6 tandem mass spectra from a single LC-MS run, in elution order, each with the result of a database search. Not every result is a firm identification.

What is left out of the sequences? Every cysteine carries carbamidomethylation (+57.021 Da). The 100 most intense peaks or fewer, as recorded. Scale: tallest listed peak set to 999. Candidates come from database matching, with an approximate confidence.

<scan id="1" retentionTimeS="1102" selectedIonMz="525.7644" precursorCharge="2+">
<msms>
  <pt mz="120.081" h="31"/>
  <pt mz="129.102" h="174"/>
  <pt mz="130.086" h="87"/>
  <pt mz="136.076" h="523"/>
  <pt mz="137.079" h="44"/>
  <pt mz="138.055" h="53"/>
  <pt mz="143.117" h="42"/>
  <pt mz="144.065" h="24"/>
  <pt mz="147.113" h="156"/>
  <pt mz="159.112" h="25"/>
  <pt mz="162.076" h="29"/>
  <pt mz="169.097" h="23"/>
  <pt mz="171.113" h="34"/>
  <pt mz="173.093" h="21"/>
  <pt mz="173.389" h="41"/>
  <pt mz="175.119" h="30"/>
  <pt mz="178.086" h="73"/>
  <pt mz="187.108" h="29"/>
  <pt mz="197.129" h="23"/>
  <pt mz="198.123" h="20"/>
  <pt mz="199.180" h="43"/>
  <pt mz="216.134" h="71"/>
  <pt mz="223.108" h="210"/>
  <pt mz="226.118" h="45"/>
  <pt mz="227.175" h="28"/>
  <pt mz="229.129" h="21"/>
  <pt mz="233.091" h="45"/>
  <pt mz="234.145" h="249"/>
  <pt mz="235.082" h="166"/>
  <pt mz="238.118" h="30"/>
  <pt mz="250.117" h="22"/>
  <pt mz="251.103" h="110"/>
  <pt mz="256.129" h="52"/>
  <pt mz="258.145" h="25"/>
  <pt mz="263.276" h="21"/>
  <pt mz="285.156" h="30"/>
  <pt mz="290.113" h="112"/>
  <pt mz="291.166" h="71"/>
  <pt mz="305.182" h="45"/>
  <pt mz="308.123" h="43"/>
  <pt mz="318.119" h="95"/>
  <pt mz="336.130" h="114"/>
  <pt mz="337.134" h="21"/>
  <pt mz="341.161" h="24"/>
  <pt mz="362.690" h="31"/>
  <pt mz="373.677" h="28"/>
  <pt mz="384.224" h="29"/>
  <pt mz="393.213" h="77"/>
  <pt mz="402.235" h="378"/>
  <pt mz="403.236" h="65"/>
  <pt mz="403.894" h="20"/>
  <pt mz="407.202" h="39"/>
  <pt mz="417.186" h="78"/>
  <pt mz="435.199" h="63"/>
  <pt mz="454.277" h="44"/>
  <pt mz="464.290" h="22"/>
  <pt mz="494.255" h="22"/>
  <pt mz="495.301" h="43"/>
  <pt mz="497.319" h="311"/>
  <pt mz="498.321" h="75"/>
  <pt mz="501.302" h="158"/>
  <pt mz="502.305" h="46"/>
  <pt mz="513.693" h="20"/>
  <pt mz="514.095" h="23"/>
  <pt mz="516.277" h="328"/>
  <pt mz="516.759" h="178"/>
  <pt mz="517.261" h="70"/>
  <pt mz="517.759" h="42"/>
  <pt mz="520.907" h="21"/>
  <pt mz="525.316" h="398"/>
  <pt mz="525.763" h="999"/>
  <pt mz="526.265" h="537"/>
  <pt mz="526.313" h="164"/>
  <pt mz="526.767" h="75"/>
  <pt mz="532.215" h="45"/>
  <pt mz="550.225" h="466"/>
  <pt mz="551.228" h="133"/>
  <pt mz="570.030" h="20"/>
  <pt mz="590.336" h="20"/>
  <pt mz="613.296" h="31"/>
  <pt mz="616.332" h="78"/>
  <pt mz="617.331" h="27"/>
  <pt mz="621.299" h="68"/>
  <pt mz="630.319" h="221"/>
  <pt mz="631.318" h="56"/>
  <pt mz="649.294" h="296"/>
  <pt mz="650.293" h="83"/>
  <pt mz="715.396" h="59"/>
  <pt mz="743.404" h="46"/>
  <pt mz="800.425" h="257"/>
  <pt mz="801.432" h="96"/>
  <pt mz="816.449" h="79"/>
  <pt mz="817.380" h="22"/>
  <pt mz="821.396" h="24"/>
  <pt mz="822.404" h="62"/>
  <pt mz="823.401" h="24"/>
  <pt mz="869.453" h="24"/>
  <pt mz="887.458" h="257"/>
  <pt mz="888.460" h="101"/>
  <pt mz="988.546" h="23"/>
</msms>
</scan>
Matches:
- HD(-h2o)TVDVPASK (85%)
Peak annotations:
- 129.102: y1-18
- 130.086: y1-17
- 147.113: y1
- 216.134: y2-18
- 234.145: y2
- 235.082: b2
- 238.118: int PAS-18
- 256.129: int PAS
- 305.182: y3
- 318.119: b3-18
- 336.130: b3
- 337.134: b3 isotope
- 373.677: b7^2
- 384.224: y4-18
- 402.235: y4
- 403.236: y4 isotope
- 407.202: a4
- 417.186: b4-18
- 435.199: b4
- 501.302: y5
- 502.305: y5 isotope
- 516.759: p-18^2
- 517.261: p-18^2 isotope
- 517.759: p-18^2 2nd isotope
- 525.763: p^2
- 526.265: p^2 isotope
- 526.767: p^2 2nd isotope
- 532.215: b5-18
- 550.225: b5
- 551.228: b5 isotope
- 616.332: y6
- 617.331: y6 isotope
- 621.299: a6
- 649.294: b6
- 650.293: b6 isotope
- 715.396: y7
- 816.449: y8
- 817.380: b8

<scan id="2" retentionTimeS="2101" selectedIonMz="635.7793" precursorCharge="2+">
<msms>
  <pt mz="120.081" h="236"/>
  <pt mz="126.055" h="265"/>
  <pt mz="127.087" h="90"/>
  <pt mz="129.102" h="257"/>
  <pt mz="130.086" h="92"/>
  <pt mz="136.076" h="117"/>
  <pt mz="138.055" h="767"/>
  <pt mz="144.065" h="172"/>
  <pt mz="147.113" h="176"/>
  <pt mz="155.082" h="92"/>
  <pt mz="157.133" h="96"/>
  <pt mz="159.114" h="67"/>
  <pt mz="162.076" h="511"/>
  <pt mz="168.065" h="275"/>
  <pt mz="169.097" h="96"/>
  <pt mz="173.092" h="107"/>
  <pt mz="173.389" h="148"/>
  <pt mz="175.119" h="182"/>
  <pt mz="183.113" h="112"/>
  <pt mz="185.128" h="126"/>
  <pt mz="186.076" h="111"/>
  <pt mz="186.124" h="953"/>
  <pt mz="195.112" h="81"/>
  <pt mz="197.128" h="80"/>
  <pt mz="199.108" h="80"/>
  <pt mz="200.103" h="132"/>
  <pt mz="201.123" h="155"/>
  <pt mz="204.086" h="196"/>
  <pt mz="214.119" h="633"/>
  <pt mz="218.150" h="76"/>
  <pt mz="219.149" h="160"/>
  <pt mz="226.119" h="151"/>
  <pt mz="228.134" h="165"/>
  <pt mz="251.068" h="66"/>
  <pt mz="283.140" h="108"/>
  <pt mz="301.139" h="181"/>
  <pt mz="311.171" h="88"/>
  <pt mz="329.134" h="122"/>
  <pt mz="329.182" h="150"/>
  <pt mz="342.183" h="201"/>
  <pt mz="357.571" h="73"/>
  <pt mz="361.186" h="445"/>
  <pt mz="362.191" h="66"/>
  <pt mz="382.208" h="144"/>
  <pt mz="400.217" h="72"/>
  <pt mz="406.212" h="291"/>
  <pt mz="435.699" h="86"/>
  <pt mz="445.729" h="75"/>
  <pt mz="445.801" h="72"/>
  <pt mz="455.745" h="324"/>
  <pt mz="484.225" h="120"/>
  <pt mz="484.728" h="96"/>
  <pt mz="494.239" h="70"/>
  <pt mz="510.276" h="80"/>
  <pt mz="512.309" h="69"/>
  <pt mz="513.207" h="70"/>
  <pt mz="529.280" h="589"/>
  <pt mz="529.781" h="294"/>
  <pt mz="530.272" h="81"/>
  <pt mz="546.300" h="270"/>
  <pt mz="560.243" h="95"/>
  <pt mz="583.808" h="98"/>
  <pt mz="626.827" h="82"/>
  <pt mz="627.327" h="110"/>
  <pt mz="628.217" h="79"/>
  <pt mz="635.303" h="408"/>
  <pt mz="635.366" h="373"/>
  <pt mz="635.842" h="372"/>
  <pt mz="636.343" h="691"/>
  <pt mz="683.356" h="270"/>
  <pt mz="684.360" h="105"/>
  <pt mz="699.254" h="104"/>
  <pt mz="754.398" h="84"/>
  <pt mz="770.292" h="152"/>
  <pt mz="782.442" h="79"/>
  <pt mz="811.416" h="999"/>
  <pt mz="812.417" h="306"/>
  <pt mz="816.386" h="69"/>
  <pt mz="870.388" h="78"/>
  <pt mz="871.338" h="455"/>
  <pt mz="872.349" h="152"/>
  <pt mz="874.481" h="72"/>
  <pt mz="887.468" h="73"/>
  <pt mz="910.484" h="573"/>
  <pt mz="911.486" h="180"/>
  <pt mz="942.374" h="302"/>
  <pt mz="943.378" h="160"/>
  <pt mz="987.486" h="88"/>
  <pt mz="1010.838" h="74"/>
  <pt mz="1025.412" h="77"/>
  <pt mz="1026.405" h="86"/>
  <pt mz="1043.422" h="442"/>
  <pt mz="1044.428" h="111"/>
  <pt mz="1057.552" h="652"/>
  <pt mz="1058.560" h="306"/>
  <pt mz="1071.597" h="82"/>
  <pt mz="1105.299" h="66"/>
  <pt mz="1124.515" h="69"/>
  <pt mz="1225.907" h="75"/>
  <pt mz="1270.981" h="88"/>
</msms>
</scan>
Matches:
- GAVTATAATAGDNE plus a sodium ion in place of a proton (+21.982 Da), site not determined (40%)
Peak annotations:
- 228.134: b3
- 311.171: b4-18
- 329.182: b4
- 382.208: b5-18
- 400.217: b5
- 628.217: y6
- 699.254: y7
- 770.292: y8
- 871.338: y9
- 872.349: y9 isotope
- 942.374: y10
- 943.378: y10 isotope
- 1025.412: y11-18
- 1026.405: y11-17
- 1043.422: y11
- 1044.428: y11 isotope

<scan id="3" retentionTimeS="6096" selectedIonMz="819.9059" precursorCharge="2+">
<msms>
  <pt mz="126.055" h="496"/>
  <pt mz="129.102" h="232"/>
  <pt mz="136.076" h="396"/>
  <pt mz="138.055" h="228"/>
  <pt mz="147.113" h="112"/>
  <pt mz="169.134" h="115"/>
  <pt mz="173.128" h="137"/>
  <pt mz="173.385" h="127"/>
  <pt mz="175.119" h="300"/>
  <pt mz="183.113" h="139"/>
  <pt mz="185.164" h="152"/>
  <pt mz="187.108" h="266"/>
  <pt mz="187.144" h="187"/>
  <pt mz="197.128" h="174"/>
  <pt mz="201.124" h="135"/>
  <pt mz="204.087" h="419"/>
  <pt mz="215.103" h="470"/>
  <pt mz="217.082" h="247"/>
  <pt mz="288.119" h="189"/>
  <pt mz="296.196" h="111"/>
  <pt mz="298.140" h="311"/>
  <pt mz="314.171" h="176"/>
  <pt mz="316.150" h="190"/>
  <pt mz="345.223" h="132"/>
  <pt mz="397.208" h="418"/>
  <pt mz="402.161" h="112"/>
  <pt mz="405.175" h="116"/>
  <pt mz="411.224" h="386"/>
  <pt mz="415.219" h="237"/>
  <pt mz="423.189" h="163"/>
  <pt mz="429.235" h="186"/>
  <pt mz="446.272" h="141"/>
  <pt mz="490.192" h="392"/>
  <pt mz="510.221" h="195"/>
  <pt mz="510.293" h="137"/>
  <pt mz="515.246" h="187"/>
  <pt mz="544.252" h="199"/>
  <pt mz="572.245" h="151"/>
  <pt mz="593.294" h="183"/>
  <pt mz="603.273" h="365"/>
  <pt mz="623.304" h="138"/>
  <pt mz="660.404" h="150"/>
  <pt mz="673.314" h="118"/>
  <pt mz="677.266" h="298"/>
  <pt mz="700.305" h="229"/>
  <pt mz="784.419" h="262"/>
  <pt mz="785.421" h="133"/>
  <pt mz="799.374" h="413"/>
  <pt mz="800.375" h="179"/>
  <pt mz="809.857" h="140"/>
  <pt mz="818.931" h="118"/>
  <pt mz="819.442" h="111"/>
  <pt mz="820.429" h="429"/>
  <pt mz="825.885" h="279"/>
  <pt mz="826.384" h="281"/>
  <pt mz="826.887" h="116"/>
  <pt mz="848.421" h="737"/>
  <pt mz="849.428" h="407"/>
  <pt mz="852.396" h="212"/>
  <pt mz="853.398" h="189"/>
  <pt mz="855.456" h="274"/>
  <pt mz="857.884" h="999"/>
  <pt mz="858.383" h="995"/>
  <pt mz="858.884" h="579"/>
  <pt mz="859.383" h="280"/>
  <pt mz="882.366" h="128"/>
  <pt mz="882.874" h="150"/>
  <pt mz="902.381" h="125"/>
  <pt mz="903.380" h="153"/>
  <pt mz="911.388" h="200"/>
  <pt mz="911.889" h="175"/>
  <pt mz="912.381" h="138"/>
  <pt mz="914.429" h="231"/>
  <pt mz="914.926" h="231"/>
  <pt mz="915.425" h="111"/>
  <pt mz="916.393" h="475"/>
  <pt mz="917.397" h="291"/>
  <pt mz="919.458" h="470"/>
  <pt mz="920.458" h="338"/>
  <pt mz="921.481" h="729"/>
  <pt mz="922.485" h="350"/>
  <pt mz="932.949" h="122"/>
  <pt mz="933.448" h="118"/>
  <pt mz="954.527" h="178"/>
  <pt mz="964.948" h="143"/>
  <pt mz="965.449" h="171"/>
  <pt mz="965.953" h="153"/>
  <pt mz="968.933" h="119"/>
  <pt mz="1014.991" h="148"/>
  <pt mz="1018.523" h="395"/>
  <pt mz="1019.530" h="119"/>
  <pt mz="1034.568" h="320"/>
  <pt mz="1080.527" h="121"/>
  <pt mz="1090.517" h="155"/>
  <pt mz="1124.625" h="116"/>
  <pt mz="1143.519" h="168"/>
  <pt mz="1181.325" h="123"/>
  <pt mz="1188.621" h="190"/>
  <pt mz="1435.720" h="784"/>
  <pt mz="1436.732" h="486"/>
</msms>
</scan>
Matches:
- E(me)SGYGLVAPQLSEM(ox)K (85%)
Peak annotations:
- 129.102: y1-18
- 136.076: imm Y
- 147.113: y1
- 288.119: b3
- 405.175: y3-18
- 423.189: y3
- 490.192: b5-18
- 510.221: y4
- 603.273: b6-18
- 623.304: y5
- 784.419: y7-64
- 785.421: y7-64 isotope
- 848.421: y7
- 849.428: y7 isotope
- 855.456: y8-64
- 919.458: y8
- 920.458: y8 isotope
- 954.527: y9-64
- 1018.523: y9
- 1019.530: y9 isotope
- 1124.625: y11-64
- 1188.621: y11

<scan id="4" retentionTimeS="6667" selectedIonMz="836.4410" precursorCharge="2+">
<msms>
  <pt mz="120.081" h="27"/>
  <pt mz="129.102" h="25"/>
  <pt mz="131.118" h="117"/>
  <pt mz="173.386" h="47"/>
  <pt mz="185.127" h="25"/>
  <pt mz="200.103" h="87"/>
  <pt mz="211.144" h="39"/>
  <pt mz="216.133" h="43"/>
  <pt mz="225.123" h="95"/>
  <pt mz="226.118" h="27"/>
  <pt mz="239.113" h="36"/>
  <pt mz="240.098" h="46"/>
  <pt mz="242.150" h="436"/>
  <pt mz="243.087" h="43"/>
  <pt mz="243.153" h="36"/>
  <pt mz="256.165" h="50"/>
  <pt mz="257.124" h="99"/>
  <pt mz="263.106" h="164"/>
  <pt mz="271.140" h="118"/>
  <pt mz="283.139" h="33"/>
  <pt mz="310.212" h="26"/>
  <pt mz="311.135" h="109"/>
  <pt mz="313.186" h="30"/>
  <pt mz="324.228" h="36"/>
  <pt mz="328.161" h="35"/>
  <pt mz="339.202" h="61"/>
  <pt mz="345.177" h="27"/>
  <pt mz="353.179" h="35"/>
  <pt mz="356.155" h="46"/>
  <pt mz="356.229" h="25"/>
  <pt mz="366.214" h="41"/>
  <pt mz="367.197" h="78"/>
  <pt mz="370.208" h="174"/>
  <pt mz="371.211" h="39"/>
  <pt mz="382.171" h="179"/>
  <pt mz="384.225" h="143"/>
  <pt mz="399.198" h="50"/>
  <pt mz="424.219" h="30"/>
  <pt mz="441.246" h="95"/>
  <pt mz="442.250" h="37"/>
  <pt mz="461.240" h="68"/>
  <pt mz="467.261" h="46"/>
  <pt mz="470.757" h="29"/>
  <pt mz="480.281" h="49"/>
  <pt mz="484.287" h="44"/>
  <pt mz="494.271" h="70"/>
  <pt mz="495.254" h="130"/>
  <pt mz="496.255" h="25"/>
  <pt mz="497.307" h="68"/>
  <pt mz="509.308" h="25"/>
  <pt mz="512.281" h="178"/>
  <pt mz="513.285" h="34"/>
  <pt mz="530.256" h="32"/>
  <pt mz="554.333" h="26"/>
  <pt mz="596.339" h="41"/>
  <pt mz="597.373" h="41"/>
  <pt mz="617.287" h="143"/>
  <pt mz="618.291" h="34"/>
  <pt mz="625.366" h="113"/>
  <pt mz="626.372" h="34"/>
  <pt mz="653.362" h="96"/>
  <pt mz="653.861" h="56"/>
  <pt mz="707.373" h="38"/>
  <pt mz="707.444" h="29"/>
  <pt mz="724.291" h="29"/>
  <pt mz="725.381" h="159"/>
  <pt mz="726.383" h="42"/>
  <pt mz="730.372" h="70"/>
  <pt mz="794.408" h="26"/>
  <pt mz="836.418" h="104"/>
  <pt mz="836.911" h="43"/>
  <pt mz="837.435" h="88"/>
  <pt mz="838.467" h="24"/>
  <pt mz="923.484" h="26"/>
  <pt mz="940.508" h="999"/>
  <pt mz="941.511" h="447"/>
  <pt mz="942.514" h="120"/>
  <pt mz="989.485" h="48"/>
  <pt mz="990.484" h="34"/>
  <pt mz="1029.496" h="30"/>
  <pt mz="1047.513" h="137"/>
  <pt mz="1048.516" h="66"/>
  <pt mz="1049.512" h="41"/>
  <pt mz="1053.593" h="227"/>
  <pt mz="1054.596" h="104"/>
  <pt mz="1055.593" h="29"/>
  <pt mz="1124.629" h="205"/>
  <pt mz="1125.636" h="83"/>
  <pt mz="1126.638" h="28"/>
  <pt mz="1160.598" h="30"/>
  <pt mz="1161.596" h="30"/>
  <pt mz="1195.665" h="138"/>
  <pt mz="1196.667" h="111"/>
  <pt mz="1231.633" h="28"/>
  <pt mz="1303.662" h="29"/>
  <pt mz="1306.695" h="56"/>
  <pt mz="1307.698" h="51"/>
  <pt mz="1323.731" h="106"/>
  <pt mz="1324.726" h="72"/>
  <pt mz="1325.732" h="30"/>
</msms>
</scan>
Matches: no peptide assigned

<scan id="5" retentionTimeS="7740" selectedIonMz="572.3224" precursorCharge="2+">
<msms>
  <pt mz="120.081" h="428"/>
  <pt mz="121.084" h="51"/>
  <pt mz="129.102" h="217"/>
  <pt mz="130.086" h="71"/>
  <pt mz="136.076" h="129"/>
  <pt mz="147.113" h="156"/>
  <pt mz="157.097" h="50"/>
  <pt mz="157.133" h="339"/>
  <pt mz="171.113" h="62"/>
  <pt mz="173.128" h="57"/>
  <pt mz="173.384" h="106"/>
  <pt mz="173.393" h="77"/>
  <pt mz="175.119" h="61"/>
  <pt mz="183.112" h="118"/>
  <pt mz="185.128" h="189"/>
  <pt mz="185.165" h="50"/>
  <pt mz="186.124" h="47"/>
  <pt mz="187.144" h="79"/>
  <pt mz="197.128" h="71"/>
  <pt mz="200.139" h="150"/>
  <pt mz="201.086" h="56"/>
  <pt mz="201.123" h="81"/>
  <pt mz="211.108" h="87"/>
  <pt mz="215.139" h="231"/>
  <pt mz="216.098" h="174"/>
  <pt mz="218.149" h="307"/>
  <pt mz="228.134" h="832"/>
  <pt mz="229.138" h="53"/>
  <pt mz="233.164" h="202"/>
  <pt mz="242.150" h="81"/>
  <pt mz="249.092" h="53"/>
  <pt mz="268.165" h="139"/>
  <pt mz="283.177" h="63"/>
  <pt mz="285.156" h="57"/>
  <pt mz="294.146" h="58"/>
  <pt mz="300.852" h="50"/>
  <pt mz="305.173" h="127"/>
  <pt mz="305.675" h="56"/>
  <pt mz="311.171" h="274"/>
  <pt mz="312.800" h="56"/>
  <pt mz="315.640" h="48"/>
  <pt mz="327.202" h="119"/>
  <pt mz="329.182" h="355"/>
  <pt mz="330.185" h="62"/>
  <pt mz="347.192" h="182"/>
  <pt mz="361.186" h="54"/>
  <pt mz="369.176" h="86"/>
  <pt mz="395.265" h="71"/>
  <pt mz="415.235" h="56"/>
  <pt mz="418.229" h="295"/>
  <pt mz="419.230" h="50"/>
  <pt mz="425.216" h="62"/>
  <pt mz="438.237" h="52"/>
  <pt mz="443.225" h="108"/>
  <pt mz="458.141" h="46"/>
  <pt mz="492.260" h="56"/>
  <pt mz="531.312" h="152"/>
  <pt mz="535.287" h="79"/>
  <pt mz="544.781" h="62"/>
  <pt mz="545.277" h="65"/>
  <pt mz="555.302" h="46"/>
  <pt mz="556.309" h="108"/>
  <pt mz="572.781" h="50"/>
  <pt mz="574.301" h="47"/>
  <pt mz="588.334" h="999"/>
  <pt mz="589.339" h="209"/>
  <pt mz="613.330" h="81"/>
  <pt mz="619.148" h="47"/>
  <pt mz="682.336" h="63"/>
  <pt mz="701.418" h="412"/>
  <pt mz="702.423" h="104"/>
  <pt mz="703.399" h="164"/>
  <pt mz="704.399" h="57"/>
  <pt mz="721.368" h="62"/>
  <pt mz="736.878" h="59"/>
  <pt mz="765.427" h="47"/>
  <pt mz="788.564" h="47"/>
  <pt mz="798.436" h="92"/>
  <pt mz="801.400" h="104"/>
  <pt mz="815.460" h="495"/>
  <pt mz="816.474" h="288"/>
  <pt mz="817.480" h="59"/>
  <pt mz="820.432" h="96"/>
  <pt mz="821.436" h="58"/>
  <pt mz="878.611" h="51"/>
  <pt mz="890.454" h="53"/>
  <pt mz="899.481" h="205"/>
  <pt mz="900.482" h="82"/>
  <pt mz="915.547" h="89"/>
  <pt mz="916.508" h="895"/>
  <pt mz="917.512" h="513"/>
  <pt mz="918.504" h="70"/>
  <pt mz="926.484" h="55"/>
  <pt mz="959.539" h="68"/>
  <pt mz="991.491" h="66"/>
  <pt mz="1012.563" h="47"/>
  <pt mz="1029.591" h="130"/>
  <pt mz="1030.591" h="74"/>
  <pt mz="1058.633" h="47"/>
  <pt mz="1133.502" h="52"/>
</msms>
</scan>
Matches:
- (carb)-AITNLGLAEAK (90%)
Peak annotations:
- 129.102: y1-18
- 130.086: y1-17
- 147.113: y1
- 157.133: int LA-28
- 171.113: int LG
- 185.128: int LA
- 187.144: int IT-28
- 197.128: int IT-18
- 200.139: a2
- 201.086: int AE
- 201.123: y2-17
- 215.139: int IT
- 216.098: int TN
- 218.149: y2
- 228.134: b2
- 229.138: b2 isotope
- 242.150: int GLA
- 285.156: int NLG
- 311.171: b3-18
- 329.182: b3
- 330.185: b3 isotope
- 347.192: y3
- 418.229: y4
- 419.230: y4 isotope
- 425.216: b4-18
- 443.225: b4
- 531.312: y5
- 556.309: b5
- 588.334: y6
- 589.339: y6 isotope
- 613.330: b6
- 701.418: y7
- 702.423: y7 isotope
- 798.436: y8-17
- 815.460: y8
- 899.481: y9-17
- 900.482: y9-17 isotope
- 916.508: y9
- 917.512: y9 isotope
- 926.484: b9
- 1012.563: y10-17
- 1029.591: y10
- 1030.591: y10 isotope

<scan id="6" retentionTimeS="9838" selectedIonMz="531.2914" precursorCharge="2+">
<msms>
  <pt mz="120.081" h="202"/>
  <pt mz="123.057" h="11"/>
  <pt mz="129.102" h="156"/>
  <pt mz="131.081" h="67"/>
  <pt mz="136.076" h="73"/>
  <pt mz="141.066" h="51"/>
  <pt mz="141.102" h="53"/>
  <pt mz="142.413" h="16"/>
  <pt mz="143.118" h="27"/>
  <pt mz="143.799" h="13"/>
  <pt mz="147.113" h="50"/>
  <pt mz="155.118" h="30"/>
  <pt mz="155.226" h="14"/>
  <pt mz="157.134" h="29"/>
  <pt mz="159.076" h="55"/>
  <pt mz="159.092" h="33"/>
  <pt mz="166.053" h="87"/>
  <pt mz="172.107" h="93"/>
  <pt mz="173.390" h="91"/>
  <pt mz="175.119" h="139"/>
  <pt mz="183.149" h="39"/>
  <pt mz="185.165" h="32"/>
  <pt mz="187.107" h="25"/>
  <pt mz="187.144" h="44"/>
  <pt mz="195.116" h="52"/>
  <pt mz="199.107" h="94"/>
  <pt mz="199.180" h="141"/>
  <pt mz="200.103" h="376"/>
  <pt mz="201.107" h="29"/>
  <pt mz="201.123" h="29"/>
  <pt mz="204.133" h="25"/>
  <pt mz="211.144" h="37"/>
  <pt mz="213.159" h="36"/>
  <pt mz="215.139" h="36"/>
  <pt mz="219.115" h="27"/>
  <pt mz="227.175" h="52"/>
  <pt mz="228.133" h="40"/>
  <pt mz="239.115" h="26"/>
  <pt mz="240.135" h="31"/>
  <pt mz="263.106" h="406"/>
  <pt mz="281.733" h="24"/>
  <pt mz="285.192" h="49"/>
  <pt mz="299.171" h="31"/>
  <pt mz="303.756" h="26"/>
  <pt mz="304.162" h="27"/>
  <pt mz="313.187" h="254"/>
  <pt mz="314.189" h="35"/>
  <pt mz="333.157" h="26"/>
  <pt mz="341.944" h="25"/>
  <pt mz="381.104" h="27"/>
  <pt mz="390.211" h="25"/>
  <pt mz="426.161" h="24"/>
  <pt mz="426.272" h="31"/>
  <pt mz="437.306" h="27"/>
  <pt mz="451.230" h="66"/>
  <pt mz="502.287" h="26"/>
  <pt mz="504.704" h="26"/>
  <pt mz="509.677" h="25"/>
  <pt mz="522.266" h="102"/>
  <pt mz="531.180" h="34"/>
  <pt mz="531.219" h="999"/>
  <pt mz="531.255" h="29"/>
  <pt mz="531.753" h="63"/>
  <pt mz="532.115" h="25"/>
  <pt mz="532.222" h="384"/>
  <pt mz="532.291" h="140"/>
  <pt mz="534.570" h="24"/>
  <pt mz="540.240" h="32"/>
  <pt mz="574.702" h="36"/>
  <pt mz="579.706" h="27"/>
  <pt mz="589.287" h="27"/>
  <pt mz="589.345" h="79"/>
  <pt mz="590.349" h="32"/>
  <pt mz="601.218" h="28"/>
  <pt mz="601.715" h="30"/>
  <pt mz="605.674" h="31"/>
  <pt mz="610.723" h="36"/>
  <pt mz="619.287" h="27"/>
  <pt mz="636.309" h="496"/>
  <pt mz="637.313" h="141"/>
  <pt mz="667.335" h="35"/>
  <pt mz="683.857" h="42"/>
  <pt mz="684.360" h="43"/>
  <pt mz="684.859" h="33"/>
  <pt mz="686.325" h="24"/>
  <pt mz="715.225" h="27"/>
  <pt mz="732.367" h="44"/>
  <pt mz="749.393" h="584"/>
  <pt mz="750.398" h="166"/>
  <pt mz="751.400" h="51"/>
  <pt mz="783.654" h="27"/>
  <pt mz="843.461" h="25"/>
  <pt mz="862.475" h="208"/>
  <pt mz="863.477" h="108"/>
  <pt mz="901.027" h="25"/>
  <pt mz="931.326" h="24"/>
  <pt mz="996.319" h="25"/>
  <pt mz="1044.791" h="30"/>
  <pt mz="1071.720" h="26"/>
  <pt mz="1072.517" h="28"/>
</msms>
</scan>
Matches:
- (carb)-GVILNAFER (90%)
Peak annotations:
- 120.081: imm F
- 172.107: a2
- 175.119: y1
- 185.165: int VI-28
- 199.180: int IL-28
- 200.103: b2
- 201.107: b2 isotope
- 213.159: int VI
- 219.115: int AF
- 227.175: int IL
- 228.133: int LN
- 285.192: a3
- 299.171: int LNA
- 304.162: y2
- 313.187: b3
- 314.189: b3 isotope
- 333.157: int NAF
- 426.272: b4
- 451.230: y3
- 522.266: y4
- 619.287: y5-17
- 636.309: y5
- 637.313: y5 isotope
- 732.367: y6-17
- 749.393: y6
- 750.398: y6 isotope
- 751.400: y6 2nd isotope
- 862.475: y7
- 863.477: y7 isotope

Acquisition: Label-free metaproteomics of stool microbes from healthy volunteers and ulcerative colitis patients, run in parallel with 16S rRNA sequencing, to find proteins differing between the groups. A subset of samples was also enriched with a biotinylated fluorophosphonate probe to profile active serine hydrolases. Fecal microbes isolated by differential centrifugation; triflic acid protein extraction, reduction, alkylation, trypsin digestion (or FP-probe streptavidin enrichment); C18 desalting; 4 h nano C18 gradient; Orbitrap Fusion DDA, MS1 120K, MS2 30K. The sample: organism: human gut microbiota; material: fecal microbes (stool). Proteolysis was carried out with trypsin. Instrument: Orbitrap Fusion, HCD.